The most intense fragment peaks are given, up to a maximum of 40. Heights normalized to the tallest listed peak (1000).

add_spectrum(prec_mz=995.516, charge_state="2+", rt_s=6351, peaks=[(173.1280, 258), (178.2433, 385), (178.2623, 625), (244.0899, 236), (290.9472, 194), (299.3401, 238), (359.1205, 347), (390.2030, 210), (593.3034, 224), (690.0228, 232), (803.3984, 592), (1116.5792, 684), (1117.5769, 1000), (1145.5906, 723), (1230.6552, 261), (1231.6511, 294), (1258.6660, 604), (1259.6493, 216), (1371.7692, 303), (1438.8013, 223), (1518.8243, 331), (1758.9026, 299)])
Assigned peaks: 244.0899 b2; 359.1205 b3; 803.3984 y8; 1145.5906 y11; 1258.6660 y12; 1371.7692 y13; 1518.8243 y14
Proposed sequence: DQDIFIITQIGSGVVNDR
Conf.: 90%
Modifications: none
Calculated monoisotopic mass: 1989.0167 Da
Bond coverage: 7 of 17
Measured neutral mass: 1989.017 Da
Order not shown by the fragments: D1-Q2, T8-I10, G11-R18

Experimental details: The sample: organism: Saccharomyces cerevisiae. Digestion protease: trypsin. MS/MS fragmentation: HCD.